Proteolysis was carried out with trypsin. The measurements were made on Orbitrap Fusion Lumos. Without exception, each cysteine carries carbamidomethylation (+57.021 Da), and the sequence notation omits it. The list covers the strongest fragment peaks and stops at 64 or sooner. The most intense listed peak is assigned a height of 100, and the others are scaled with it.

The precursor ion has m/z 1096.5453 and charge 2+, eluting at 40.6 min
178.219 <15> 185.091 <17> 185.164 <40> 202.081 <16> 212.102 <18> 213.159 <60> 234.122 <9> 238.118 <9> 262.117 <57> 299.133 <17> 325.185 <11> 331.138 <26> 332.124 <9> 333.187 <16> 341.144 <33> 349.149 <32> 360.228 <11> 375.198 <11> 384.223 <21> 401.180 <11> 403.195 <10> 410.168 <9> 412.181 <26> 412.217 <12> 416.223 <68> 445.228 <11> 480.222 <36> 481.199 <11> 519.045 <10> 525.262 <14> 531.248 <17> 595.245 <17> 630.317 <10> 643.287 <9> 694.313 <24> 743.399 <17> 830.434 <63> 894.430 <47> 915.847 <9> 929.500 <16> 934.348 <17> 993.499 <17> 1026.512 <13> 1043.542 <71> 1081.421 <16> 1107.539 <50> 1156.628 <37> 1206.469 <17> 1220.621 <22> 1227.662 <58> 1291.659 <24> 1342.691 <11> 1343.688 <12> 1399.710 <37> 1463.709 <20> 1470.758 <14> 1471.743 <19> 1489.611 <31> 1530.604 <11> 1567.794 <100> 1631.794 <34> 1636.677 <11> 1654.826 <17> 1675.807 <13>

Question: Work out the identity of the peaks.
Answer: y16-CH4SO at 1567.794, y10-CH4SO at 1043.542, y4-CH4SO at 416.223, y8-CH4SO at 830.434, b2 at 213.159, y12-CH4SO at 1227.662, y10 at 1107.539, y8 at 894.430, a2 at 185.164, y11-CH4SO at 1156.628, y14-CH4SO at 1399.710, y4 at 480.222, y16 at 1631.794, int PAGD at 341.144, int FNS at 349.149, int FNS-H2O at 331.138, int PAGDA at 412.181, y6 at 694.313, y12 at 1291.659, y11 at 1220.621, y14 at 1463.709, y5 at 595.245, y5-CH4SO at 531.248, int NSP at 299.133, y17-CH4SO at 1654.826, y7-CH4SO at 743.399, y9 at 993.499, y9-CH4SO at 929.500, y3 at 333.187, int PAGDAI at 525.262, y13-CH4SO isotope at 1343.688, y13-CH4SO at 1342.691, b3 at 360.228, y6-CH4SO at 630.317

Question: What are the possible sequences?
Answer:
1) LVFNSPAGDAINVSLVDM[Oxidation]GTR (confidence 99%)